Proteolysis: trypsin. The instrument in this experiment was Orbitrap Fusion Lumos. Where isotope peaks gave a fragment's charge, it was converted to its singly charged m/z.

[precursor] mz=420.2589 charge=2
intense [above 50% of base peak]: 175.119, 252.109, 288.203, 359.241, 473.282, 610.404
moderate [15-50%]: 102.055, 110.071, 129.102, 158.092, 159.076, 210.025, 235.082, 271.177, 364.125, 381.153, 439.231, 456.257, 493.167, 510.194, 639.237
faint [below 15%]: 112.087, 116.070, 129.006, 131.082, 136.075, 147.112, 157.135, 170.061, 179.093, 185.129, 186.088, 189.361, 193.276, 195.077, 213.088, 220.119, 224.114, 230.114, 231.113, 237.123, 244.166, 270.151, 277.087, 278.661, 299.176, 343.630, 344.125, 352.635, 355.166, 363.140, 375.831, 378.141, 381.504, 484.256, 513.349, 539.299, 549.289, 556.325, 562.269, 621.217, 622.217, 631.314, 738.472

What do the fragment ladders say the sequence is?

In neutral form, the 2+ precursor at m/z 420.2589 has a mass of 838.503 Da.

From a start of water plus a proton (19.018), the y ions read from the C-terminal end:
y1 147.112: +128.094 = K
y2 244.166: +97.054 = P
y4 513.349: +269.183 = possibly L/I + R
y5 610.404: +97.055 = P
y? 738.472: +128.068 = possibly Q, or A + G
Delta (MH+ - last y): 101.04 = T

Starting from a proton (1.007), the b series reads from the N-terminus:
b2 159.076: +158.069 = possibly A + S, or G + T
b3 230.114: +71.038 = A

Given the precursor mass, the b ion at 159.076 and the y ion at 738.472 break bonds that are 57.03 apart: G

So far the sequence reads TGAP[269.183]PK, with masses in place of the unread parts.

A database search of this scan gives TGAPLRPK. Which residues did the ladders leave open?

LR accounts for the 269.183 gap (calc. 269.185).
Peptide mass: 838.502 Da (calculated).

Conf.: fairly high
Peak labels: immonium R-NH3 at 112.087, y1-H2O at 129.102, a2 at 131.082, y1 at 147.112, b2 at 159.076, b3 at 230.114, y2 at 244.166, y4 at 513.349, y5 at 610.404, y7 at 738.472